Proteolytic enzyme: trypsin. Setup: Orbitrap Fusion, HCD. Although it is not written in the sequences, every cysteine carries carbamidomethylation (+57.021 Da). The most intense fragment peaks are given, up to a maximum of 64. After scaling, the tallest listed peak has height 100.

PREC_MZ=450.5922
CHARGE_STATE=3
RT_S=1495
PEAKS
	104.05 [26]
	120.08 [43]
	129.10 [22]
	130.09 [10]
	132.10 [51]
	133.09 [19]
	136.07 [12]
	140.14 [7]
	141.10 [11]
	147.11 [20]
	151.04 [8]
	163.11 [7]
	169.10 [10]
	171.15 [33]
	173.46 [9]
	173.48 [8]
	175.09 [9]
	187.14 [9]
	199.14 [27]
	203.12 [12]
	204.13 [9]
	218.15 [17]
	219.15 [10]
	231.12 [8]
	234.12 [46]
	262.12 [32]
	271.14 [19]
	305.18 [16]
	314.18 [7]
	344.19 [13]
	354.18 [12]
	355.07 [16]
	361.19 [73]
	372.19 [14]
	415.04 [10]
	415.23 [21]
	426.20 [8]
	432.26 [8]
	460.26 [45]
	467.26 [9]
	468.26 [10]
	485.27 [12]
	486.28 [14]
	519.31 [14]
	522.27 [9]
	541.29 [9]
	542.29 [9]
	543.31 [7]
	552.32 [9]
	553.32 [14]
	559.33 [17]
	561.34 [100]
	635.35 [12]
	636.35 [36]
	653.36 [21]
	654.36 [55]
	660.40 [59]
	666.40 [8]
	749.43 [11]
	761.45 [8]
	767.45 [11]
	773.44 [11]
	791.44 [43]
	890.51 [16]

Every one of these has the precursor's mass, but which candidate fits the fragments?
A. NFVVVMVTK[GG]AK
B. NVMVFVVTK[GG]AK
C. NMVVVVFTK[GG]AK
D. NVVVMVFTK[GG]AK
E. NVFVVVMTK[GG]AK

Pick A, NFVVVMVTK[GG]AK.

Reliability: very strong, 99%
Annotated peaks:
561.34: y4
361.19: b3
660.40: y5
234.12: a2
460.26: b4
120.08: imm. F
791.44: y6
171.15: int(VV-CO)
262.12: b2
199.14: int(VV)
104.05: imm. M
129.10: y1-H2O
415.23: int(TK[GG]A)
147.11: y1
218.15: y2
559.33: b5
890.51: y7
344.19: int(TK[GG])
203.12: int(VM-CO)
773.44: y6-H2O
130.09: y1-NH3
542.29: b5-NH3
231.12: int(VM)
432.26: a4
314.18: int(K[GG]A)